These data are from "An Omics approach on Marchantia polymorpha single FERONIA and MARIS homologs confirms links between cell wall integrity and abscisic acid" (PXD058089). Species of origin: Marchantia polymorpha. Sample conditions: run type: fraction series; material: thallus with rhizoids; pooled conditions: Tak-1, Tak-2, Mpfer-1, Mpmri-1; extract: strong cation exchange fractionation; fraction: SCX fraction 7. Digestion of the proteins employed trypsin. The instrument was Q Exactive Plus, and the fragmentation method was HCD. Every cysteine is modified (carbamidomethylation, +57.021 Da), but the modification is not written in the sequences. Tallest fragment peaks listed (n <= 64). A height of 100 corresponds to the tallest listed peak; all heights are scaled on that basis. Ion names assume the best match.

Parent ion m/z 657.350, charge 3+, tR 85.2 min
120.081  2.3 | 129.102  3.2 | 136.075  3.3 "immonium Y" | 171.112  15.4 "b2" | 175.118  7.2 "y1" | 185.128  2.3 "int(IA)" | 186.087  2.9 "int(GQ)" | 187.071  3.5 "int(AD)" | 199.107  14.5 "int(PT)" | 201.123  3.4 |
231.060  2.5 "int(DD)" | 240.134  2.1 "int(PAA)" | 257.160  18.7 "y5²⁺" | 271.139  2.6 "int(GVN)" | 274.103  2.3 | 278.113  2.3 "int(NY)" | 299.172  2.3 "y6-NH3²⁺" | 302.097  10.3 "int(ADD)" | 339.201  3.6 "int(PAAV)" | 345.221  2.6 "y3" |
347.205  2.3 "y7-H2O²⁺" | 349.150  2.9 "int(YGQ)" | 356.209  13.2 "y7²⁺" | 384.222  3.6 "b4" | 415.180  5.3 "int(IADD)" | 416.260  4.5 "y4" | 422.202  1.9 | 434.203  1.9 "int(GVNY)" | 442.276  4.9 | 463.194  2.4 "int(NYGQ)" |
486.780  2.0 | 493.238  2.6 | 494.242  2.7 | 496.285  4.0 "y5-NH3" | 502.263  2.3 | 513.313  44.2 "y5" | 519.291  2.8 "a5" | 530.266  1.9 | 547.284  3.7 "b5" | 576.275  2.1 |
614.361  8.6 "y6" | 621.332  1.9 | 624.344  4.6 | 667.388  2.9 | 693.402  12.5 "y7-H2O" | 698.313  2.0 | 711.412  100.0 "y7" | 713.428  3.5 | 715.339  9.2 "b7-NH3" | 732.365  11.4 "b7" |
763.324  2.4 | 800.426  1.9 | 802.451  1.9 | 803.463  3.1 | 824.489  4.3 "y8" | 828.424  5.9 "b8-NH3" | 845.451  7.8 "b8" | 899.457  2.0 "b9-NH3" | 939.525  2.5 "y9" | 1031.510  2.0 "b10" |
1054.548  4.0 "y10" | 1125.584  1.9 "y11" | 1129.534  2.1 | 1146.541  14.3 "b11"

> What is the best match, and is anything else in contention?
IGVNYGQIADDLPTPAAVR, probability 0.99

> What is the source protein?
glucan endo-1,3-beta-D-glucosidase (AXG93_1112s1360, A0A176WAE4), residues 26 to 44.

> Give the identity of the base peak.
The identity of the m/z 711.412 peak is y7: the last 7 residues (PTPAAVR), charge 1+.

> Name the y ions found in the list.
y1, y3, y4, y5, y6, y7, y8, y9, y10 and y11.

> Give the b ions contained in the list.
b2, b4, b5, b7, b8, b10 and b11.